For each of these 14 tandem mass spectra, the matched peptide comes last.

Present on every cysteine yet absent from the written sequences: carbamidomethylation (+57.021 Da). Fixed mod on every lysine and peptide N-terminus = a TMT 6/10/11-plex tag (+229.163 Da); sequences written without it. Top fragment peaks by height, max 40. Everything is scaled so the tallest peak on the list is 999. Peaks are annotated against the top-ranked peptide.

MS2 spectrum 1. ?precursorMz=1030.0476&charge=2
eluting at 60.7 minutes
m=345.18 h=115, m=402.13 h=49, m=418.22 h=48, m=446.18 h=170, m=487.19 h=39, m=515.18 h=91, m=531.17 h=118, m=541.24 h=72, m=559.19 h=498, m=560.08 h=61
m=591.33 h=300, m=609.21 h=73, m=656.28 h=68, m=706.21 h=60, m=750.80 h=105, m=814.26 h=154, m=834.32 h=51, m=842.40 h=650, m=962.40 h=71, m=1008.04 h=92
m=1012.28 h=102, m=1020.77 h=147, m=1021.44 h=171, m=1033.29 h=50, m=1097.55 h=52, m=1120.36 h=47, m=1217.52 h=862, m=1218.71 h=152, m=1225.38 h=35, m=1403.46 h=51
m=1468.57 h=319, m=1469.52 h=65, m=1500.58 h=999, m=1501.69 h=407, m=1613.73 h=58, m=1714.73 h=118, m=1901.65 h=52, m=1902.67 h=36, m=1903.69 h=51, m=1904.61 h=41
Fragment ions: 345.18 = b1 | 418.22 = a2 | 446.18 = b2 | 531.17 = a3 | 541.24 = b3-H2O | 559.19 = b3 | 560.08 = b3 iso1 | 591.33 = y3 | 609.21 = y9 2+ | 656.28 = b4 | 706.21 = y4 | 750.80 = y11 2+ | 814.26 = a5 | 834.32 = y5 | 842.40 = b5 | 962.40 = y6 | 1020.77 = precursor-H2O 2+ | 1097.55 = b8 | 1120.36 = y8 | 1217.52 = y9 | 1218.71 = y9 iso1 | 1468.57 = b11 | 1469.52 = b11 iso1 | 1500.58 = y11 | 1501.69 = y11 iso1 | 1613.73 = y12 | 1714.73 = y13
Assignment: DTLPWPSAQQDQSK
Confidence: almost certain, 99%
Explained intensity: 87% | Order taken from the database: S7-A8, Q12-K14

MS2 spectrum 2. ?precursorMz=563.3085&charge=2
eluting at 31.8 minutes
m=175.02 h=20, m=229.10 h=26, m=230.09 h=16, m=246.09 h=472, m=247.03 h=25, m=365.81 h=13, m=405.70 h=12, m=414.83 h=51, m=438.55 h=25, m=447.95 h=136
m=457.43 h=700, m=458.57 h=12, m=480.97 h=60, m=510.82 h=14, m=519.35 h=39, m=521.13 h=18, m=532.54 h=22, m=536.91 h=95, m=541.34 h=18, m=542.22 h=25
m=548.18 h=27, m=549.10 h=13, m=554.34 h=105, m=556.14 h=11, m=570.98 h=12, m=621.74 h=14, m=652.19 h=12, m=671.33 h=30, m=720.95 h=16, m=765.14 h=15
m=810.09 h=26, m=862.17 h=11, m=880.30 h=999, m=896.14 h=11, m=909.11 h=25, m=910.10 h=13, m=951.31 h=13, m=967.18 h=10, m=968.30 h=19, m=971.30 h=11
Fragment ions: 246.09 = y2 | 536.91 = a3 | 548.18 = b3-NH3 | 549.10 = b3-NH3 iso1 | 554.34 = precursor-H2O 2+ | 880.30 = b6
Assignment: TAYSLDAR
Confidence: highly likely, 85%
Runners-up: none of these [less likely, 15%]
Explained intensity: 54% | Order taken from the database: T1-D6, A7-R8

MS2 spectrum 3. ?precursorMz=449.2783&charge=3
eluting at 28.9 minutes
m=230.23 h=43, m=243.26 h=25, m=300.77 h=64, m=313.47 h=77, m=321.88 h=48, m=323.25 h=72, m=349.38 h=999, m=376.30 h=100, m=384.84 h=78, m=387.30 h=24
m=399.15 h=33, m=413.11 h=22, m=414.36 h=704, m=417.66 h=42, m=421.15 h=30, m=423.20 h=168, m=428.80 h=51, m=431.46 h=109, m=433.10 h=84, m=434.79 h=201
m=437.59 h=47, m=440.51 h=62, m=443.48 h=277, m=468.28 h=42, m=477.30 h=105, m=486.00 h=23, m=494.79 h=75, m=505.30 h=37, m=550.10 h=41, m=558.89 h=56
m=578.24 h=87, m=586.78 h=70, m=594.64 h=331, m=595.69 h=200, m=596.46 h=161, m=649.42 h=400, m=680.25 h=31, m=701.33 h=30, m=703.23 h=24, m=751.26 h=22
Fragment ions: 349.38 = b4 2+ | 376.30 = y1 | 384.84 = b5 2+ | 431.46 = y6 2+ | 443.48 = precursor-H2O 3+ | 468.28 = b2-NH3 | 477.30 = y2 | 486.00 = b7 2+ | 578.24 = y3 | 649.42 = y4
Assignment: VRPDATTK
Confidence: almost certain, 98%
Explained intensity: 44% | Order taken from the database: V1-R2, P3-D4

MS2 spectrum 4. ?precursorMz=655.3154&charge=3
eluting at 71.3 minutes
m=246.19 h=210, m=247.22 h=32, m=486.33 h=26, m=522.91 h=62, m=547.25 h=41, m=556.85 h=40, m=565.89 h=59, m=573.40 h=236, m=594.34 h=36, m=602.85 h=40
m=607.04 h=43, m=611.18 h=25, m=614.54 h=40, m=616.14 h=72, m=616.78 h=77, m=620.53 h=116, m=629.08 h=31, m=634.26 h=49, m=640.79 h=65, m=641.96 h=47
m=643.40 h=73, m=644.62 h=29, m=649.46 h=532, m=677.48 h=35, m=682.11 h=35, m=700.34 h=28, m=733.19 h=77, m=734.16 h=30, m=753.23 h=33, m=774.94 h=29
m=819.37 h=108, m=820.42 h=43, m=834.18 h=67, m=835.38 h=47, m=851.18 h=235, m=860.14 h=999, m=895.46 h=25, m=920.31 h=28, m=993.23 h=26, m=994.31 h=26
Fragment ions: 246.19 = y2 | 486.33 = y8 2+ | 547.25 = y5 | 565.89 = b7 2+ | 649.46 = precursor-H2O 3+ | 733.19 = y6 | 734.16 = y6 iso1 | 774.94 = y13 2+ | 834.18 = y7 | 851.18 = b12-H2O 2+ | 860.14 = b12 2+ | 895.46 = b13 2+
Assignment: WPFMTTHTWGEDAR
Confidence: almost certain, 99%
Explained intensity: 61% | Order taken from the database: P2-T6, G10-D12

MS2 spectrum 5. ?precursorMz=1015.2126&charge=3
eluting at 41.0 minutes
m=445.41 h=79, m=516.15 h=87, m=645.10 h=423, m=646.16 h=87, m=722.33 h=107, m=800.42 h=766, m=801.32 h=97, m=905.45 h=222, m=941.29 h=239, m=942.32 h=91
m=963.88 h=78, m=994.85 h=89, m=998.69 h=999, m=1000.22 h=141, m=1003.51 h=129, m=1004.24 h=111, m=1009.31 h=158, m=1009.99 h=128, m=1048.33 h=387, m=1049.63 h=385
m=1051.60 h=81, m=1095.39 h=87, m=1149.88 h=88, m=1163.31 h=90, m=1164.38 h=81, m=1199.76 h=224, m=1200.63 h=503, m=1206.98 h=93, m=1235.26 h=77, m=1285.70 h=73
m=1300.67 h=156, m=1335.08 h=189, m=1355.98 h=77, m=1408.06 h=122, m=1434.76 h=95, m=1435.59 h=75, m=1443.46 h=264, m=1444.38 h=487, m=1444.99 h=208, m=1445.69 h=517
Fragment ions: 516.15 = b3 | 645.10 = b4 | 646.16 = b4 iso1 | 800.42 = b11 2+ or y18 3+ | 905.45 = b13 2+ | 941.29 = b14 2+ | 998.69 = b15 2+ | 1009.31 = precursor-H2O 3+ | 1048.33 = y7 | 1051.60 = y15 2+ | 1095.39 = b9-H2O or y16 2+ | 1149.88 = b18 2+ | 1163.31 = y8 | 1164.38 = y8 iso1 | 1200.63 = y18 2+ | 1206.98 = b19 2+ | 1300.67 = y20 2+ | 1335.08 = b21 2+ | 1444.38 = y11
Assignment: SQAEPLSGNKEPLADTSNNQQK
Confidence: almost certain, 99%
Explained intensity: 62% | Order taken from the database: S1-Q2, P5-S7, G8-E11, P12-L13, T16-N18

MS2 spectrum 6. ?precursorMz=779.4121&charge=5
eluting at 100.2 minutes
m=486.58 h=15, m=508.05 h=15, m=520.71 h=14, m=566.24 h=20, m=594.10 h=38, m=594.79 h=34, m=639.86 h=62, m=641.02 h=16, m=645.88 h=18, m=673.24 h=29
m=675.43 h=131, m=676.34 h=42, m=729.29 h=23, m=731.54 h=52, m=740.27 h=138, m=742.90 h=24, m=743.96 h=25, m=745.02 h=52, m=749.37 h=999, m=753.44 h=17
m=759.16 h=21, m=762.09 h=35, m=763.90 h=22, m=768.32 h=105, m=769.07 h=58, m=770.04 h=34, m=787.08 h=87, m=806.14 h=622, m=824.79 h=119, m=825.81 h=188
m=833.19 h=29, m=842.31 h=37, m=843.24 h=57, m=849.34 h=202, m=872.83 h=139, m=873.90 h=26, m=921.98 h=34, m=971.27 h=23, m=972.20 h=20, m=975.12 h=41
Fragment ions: 675.43 = b10 2+ | 729.29 = b5 | 749.37 = y18 3+ | 768.32 = b12 2+ | 806.14 = y20 3+ | 872.83 = y22 3+
Assignment: GDTLLLECFAEGLPTPHIQWSKPGSELPEGR
Confidence: highly likely, 90%
Explained intensity: 55% | Order taken from the database: G1-L5, L6-F9, P14-R31

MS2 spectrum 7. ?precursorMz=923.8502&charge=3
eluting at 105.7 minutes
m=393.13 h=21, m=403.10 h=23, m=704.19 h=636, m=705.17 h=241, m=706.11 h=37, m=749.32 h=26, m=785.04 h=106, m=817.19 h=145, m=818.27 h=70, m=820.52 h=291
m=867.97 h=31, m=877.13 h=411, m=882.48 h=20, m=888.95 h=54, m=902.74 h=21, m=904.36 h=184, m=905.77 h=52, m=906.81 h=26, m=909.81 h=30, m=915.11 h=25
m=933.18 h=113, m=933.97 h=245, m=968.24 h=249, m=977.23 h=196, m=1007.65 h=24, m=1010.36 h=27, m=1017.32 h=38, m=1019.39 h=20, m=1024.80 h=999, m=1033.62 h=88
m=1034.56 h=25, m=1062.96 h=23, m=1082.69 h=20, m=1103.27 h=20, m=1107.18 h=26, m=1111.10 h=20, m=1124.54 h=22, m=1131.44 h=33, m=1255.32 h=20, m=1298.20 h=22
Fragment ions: 403.10 = y3 | 704.19 = y6 | 705.17 = y6 iso1 | 785.04 = b14 2+ | 817.19 = y7 | 818.27 = y7 iso1 | 820.52 = b15 2+ | 867.97 = b16-H2O 2+ | 877.13 = b16 2+ | 904.36 = y8 | 933.97 = b17 2+ | 977.23 = b18 2+ | 1017.32 = y9 | 1024.80 = b19-H2O 2+ | 1033.62 = b19 2+ | 1124.54 = b10-H2O | 1298.20 = b24 2+
Assignment: SLSLGPSAAEINQAALLSIPGFVER
Confidence: highly likely, 90%
Explained intensity: 80% | Order taken from the database: S1-A14, P20-F22, V23-E24

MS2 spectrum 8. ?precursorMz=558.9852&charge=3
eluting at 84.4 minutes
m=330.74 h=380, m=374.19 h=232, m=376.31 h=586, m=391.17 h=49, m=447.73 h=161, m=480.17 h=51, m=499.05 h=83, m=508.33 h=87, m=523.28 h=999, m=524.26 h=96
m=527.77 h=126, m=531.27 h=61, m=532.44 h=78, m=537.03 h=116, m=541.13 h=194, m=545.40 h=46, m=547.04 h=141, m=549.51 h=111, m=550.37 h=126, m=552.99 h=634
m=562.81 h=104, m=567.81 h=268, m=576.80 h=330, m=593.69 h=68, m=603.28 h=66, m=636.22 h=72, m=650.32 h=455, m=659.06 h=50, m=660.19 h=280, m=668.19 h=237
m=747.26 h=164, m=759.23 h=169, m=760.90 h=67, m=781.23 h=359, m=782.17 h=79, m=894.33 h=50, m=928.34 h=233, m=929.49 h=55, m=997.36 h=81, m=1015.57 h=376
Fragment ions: 330.74 = y3 2+ | 374.19 = y4 2+ | 376.31 = y1 | 391.17 = b5 2+ | 447.73 = y5 2+ | 499.05 = b7-H2O 2+ | 508.33 = b7 2+ | 523.28 = y2 | 524.26 = y2 iso1 | 552.99 = precursor-H2O 3+ | 567.81 = b8-H2O 2+ | 576.80 = b8 2+ | 650.32 = b9 2+ | 660.19 = y3 | 668.19 = b4 | 747.26 = y4 | 781.23 = b5 | 782.17 = b5 iso1 | 894.33 = y5 | 928.34 = b6 | 929.49 = b6 iso1 | 997.36 = b7-H2O | 1015.57 = b7
Assignment: GFSFLFSHFK
Confidence: almost certain, 99%
Explained intensity: 79% | Order taken from the database: G1-F4

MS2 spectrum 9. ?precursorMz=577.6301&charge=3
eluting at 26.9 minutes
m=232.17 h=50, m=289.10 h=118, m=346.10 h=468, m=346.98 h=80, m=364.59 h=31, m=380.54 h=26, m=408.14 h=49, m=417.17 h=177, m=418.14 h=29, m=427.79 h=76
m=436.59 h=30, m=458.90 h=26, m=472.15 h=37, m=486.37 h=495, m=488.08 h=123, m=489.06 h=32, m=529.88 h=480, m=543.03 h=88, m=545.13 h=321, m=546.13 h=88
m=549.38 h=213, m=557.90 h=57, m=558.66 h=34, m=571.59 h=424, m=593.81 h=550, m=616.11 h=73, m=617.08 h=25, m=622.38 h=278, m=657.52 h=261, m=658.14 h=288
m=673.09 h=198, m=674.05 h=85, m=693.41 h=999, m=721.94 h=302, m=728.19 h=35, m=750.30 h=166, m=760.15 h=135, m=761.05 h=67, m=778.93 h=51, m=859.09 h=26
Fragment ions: 232.17 = y2 | 289.10 = y3 | 346.10 = y4 | 380.54 = y10 2+ | 417.17 = y5 | 418.14 = y5 iso1 | 427.79 = b10-H2O 2+ | 436.59 = b10 2+ | 458.90 = y12 2+ | 472.15 = b4 | 486.37 = b11 2+ | 488.08 = y6 | 489.06 = y6 iso1 | 529.88 = b12 2+ | 543.03 = b5 | 545.13 = y7 | 546.13 = y7 iso1 | 549.38 = b13-H2O 2+ | 571.59 = precursor-H2O 3+ | 593.81 = b14 2+ | 616.11 = y8 | 617.08 = y8 iso1 | 622.38 = b15 2+ | 658.14 = b16 2+ | 673.09 = y9 | 674.05 = y9 iso1 | 693.41 = b17 2+ | 721.94 = b18 2+ | 728.19 = b8 | 750.30 = b19 2+ | 760.15 = y10 | 761.05 = y10 iso1 | 778.93 = b20 2+ | 859.09 = y11
Assignment: GGGAAGGASGVSGAGAAGGGR
Confidence: almost certain, 99%
Explained intensity: 93% | Order taken from the database: G1-A4, G6-A8

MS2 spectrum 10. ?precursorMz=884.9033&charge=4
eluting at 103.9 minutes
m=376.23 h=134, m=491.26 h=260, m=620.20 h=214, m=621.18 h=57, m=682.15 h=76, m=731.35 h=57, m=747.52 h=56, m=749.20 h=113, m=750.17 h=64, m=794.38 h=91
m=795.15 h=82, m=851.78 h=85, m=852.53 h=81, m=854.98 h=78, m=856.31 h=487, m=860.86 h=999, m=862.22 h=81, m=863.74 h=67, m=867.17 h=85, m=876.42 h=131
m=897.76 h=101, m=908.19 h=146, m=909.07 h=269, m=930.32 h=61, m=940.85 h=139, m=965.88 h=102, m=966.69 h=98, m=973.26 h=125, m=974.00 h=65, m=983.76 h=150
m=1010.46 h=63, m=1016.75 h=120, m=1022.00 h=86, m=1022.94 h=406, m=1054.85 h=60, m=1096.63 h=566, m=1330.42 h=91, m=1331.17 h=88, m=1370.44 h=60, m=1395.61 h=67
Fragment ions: 376.23 = y1 | 491.26 = y2 | 620.20 = y3 | 621.18 = y3 iso1 | 731.35 = y4-H2O | 747.52 = y10 2+ | 749.20 = y4 | 750.17 = y4 iso1 | 794.38 = b11 2+ | 851.78 = b12 2+ | 860.86 = precursor-H3PO4 4+ | 908.19 = b13 2+ | 965.88 = b14 2+ | 1022.94 = b15 2+ | 1330.42 = b20 2+ | 1395.61 = y10-H3PO4
Assignment: GATPAEDDEDKDIDLFGS[Phospho]DEEEEDK
Confidence: highly likely, 90%
Explained intensity: 48% | Order taken from the database: G1-K11, F16-E20

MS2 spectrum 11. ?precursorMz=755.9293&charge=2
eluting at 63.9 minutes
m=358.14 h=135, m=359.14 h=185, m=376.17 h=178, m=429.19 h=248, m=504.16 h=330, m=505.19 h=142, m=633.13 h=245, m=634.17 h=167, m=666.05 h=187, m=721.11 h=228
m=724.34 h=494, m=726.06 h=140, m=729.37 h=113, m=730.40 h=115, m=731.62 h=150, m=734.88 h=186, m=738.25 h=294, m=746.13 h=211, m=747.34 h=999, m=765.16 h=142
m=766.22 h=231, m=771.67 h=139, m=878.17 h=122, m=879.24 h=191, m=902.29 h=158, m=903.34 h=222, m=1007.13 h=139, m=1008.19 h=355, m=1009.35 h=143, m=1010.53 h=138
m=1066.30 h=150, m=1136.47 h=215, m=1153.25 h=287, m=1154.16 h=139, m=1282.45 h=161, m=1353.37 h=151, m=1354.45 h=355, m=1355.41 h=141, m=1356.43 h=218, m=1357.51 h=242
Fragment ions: 358.14 = y1-H2O | 359.14 = b1 | 376.17 = y1 | 504.16 = y2 | 505.19 = y2 iso1 | 633.13 = y3 | 666.05 = b4 | 746.13 = y4 | 765.16 = b5 | 878.17 = b6 | 902.29 = y6 | 1007.13 = b7
Assignment: ESYGVIEQK
Confidence: almost certain, 99%
Explained intensity: 25% | Order taken from the database: S2-Y3

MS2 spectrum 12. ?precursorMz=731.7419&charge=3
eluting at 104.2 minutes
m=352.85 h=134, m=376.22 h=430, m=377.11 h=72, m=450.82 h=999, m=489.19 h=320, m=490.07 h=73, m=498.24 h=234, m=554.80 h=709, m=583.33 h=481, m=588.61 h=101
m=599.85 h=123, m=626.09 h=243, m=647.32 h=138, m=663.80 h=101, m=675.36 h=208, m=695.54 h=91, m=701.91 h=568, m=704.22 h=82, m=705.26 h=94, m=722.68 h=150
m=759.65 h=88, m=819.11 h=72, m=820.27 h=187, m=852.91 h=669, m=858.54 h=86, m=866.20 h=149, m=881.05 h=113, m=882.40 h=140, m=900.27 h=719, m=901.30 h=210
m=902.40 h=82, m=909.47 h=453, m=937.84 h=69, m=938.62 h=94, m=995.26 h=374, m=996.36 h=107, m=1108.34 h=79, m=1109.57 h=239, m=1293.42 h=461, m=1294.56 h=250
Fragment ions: 376.22 = y1 | 377.11 = y1 iso1 | 450.82 = y5 2+ | 489.19 = y2 | 490.07 = y2 iso1 | 498.24 = b6 2+ | 554.80 = b7 2+ | 583.33 = b8 2+ | 599.85 = y8 2+ | 647.32 = b9 2+ | 675.36 = y3 | 695.54 = b10 2+ | 759.65 = b11 2+ | 852.91 = b12 2+ | 866.20 = b5 | 882.40 = y5-H2O | 900.27 = y5 | 901.30 = y5 iso1 | 909.47 = b13 2+ | 995.26 = b6 | 996.36 = b6 iso1 | 1108.34 = b7 | 1293.42 = b9 | 1294.56 = b9 iso1
Assignment: DNFFIELGQPQWLK
Confidence: almost certain, 99%
Explained intensity: 76% | Order taken from the database: D1-I5

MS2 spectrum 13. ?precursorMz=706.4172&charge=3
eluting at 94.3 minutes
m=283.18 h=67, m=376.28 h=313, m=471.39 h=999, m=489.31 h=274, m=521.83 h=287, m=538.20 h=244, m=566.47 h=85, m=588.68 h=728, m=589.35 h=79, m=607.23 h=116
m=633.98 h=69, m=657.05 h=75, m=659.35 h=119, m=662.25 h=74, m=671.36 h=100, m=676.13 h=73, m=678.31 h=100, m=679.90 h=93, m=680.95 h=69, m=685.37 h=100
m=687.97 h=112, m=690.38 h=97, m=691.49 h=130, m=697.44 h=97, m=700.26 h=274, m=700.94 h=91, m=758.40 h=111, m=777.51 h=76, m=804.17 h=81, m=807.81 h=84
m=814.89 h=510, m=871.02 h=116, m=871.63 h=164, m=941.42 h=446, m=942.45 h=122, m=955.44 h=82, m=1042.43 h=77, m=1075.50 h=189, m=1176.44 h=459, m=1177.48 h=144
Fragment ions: 376.28 = y1 | 471.39 = y7 2+ or y2-H2O | 489.31 = y2 | 521.83 = y8 2+ | 538.20 = b9 2+ | 588.68 = b10 2+ | 659.35 = y4 | 691.49 = b5 | 758.40 = b14 2+ | 804.17 = b6 | 814.89 = b15 2+ | 871.63 = b16 2+ | 941.42 = y7 | 942.45 = y7 iso1 | 1042.43 = y8 | 1075.50 = b9 | 1176.44 = b10 | 1177.48 = b10 iso1
Assignment: GFSIGIGDVTPGQGLLK
Confidence: almost certain, 99%
Explained intensity: 72% | Order taken from the database: G1-G5, G7-V9, P11-Q13

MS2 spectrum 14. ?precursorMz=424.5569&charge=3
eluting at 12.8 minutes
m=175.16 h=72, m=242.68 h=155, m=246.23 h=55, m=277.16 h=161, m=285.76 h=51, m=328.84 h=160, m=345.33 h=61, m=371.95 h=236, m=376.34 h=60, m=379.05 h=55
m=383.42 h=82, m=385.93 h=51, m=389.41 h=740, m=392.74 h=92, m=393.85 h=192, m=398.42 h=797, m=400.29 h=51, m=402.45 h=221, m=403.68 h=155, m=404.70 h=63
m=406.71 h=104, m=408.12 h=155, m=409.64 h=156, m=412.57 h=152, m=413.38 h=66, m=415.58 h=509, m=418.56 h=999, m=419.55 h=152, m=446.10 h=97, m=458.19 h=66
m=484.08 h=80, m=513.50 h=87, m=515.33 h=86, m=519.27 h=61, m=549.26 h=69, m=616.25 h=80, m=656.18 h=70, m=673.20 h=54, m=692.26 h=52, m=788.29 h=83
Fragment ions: 175.16 = y1 | 242.68 = y4 2+ | 246.23 = y2 | 328.84 = y6 2+ | 379.05 = y7 2+ | 408.12 = y8 2+ | 418.56 = precursor-H2O 3+ | 458.19 = b2 | 484.08 = y4 | 513.50 = b8 2+ | 515.33 = b3 | 549.26 = b9 2+ | 616.25 = b4 | 656.18 = y6 | 673.20 = b5 | 788.29 = b6
Assignment: VEGTGDTHAR
Confidence: almost certain, 99%
Explained intensity: 35% | Order taken from the database: V1-E2, T7-H8

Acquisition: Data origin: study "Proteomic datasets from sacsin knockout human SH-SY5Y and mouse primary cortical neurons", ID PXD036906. Species sampled: Mus musculus. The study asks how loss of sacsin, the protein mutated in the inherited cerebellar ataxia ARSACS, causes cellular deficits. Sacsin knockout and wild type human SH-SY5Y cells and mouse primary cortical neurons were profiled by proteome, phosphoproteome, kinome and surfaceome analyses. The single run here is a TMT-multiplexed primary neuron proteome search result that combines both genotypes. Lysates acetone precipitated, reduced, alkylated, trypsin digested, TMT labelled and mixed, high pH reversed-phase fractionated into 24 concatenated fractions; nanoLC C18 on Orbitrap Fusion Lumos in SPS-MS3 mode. Peptides were generated by digestion with trypsin. How were the ions fragmented? By CID. Fragments were measured at unit resolution, so match them within 0.5 m/z.